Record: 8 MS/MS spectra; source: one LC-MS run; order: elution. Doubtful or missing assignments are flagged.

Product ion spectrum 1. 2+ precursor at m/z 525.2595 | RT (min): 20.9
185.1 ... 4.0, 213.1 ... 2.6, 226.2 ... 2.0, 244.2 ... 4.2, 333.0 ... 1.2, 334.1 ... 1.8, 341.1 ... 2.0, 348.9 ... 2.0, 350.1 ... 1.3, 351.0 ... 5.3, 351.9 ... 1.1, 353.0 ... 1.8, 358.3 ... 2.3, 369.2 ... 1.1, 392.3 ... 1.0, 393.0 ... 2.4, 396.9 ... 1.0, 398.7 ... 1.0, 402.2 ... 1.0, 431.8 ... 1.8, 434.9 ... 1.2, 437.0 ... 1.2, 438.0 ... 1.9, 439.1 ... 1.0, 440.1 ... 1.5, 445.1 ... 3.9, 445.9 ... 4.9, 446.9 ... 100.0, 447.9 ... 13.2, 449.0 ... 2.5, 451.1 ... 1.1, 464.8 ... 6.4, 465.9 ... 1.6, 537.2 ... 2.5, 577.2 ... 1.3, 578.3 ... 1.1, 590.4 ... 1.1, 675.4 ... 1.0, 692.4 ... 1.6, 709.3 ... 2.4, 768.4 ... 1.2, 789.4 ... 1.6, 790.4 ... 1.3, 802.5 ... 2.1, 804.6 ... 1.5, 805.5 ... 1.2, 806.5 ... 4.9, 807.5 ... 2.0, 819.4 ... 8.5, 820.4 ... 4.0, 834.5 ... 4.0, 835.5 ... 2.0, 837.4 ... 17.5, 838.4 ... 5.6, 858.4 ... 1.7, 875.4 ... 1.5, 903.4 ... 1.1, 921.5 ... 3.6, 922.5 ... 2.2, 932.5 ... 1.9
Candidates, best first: not identified
Measured neutral mass: 1048.504 Da

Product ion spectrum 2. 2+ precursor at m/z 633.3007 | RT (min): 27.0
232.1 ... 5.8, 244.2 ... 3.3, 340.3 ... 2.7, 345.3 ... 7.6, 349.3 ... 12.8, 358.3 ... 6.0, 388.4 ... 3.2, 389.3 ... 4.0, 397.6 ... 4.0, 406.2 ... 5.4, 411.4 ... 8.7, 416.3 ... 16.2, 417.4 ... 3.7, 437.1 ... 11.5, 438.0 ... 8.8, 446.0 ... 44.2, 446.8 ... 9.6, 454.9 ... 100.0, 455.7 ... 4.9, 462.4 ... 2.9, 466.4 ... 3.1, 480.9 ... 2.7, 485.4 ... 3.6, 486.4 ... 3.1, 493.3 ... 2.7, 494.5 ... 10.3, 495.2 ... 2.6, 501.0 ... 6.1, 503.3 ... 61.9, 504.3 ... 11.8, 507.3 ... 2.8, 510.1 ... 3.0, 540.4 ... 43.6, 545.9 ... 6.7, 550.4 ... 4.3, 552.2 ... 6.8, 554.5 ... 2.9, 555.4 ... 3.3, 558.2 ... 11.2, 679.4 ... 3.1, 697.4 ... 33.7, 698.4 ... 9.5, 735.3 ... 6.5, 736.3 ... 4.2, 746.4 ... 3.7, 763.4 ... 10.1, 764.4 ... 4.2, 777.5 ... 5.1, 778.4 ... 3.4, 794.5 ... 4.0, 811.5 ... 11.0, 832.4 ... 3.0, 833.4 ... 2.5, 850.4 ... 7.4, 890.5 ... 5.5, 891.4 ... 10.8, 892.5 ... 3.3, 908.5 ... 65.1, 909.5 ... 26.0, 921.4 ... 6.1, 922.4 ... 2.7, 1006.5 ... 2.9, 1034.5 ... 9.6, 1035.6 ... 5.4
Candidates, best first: no peptide assigned
Measured neutral mass: 1264.587 Da

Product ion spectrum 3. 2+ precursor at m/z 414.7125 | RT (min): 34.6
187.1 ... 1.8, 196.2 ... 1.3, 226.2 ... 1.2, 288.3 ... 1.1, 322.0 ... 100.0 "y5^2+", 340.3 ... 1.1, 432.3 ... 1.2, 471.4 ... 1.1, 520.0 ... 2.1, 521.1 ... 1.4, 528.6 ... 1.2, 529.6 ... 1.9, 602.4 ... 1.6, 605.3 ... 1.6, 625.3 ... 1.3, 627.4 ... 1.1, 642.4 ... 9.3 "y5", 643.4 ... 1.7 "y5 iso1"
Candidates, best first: {"ADPQELR": "50%"}
Measured neutral mass: 827.410 Da

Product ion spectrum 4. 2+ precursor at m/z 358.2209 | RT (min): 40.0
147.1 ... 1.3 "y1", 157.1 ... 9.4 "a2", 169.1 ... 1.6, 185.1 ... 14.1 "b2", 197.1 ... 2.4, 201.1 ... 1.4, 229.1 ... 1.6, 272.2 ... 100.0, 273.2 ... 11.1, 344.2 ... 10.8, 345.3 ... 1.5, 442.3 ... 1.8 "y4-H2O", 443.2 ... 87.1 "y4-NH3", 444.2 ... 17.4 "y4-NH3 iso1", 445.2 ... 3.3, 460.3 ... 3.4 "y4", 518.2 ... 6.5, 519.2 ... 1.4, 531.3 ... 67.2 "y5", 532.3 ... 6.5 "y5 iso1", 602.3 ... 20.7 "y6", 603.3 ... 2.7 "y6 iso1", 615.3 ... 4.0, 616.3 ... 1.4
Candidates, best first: {"LAAEIAK": "80%"}
Measured neutral mass: 714.427 Da

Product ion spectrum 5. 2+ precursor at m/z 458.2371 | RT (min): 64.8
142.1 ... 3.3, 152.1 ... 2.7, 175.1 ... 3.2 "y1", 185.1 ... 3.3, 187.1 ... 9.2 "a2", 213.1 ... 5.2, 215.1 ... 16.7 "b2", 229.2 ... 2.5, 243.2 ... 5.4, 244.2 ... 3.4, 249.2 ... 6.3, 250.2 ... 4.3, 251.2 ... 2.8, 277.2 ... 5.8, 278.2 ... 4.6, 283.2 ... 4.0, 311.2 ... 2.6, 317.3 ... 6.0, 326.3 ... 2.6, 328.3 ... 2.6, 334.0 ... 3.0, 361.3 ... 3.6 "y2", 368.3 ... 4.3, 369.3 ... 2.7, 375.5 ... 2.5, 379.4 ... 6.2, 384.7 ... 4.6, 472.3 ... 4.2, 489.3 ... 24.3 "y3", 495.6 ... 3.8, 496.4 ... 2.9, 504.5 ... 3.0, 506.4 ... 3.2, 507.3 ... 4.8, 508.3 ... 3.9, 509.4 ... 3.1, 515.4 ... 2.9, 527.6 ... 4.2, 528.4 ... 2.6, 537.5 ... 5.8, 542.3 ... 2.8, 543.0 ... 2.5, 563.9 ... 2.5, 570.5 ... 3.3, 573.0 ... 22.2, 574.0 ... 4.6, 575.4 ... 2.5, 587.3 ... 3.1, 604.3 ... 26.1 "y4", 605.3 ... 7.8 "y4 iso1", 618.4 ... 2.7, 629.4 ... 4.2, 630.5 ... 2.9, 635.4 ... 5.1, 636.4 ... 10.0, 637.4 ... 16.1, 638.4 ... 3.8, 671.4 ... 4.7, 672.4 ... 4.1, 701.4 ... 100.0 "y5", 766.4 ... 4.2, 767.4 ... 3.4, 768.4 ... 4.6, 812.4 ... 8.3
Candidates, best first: {"LTPDQWR": "85%"}
Source protein: FecR protein domain-containing protein (B9G79_08640, A0A1Z3N868); Location: 69-75; Protein's organism: Bdellovibrio bacteriovorus; Measured neutral mass: 914.460 Da; Residues the ladder does not order: L1-T2

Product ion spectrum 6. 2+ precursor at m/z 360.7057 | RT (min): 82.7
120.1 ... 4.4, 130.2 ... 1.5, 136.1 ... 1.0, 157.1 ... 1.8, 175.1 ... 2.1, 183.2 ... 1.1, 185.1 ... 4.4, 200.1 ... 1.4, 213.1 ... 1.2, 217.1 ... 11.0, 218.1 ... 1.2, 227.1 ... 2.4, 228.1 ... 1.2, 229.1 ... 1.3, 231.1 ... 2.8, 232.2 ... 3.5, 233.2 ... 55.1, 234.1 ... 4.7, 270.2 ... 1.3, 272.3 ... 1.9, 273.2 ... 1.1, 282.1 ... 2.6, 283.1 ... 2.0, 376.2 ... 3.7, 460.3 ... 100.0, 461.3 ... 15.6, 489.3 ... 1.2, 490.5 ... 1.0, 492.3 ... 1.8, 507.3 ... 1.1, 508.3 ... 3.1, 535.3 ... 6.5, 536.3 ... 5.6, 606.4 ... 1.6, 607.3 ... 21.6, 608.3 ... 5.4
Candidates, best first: unknown
Measured neutral mass: 719.397 Da

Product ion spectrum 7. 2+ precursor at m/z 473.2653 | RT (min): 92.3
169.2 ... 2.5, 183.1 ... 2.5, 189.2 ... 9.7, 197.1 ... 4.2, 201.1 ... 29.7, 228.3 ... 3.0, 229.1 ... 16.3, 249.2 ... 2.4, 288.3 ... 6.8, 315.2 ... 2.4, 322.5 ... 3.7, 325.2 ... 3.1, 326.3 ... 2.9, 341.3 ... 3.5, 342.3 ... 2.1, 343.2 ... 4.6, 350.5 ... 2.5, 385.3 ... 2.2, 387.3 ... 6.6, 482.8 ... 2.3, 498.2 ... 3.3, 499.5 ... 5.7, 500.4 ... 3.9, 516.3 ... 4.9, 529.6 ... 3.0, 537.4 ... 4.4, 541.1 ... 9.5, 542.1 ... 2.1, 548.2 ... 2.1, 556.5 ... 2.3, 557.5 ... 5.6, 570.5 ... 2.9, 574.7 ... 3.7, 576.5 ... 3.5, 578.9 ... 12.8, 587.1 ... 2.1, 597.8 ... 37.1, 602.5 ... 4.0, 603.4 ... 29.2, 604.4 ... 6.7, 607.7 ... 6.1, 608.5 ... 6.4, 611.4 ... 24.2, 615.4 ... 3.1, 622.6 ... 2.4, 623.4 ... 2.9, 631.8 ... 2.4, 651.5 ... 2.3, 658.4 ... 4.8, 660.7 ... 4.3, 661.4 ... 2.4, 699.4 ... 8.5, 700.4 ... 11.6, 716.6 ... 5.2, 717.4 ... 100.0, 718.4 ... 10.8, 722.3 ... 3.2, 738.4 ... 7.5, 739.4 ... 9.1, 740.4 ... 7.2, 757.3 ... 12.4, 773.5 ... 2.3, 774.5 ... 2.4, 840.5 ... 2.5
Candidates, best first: no peptide assigned
Measured neutral mass: 944.516 Da

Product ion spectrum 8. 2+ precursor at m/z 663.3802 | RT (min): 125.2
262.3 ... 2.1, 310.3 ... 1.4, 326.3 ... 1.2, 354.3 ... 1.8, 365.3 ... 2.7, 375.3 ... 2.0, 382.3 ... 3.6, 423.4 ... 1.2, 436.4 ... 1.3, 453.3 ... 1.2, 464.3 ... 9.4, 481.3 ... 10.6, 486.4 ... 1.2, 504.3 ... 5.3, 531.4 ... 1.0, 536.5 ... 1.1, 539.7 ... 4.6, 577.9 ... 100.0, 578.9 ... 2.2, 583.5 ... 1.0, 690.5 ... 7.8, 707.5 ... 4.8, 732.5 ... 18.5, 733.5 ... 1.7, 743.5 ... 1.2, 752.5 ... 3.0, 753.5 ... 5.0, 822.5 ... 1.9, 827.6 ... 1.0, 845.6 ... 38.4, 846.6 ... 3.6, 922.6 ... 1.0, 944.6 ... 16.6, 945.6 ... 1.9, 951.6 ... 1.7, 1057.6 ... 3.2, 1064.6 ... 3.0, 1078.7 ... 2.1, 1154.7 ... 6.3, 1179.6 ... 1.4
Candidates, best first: unidentified
Measured neutral mass: 1324.746 Da

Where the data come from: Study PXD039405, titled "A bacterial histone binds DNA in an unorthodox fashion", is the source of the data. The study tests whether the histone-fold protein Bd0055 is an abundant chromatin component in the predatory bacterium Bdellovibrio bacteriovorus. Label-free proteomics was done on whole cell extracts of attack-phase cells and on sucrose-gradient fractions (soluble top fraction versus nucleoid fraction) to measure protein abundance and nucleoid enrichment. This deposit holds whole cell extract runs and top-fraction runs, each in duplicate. The sample: organism: Bdellovibrio bacteriovorus; material: cells; extract: sucrose gradient top fraction (soluble cytosolic proteins); method: LTQ Orbitrap Velos, CID, 120 min stepped gradient. Cleavage enzyme: trypsin. MS2 fragmentation method: CID. Fragment masses are of low resolution, good to about 0.5 m/z.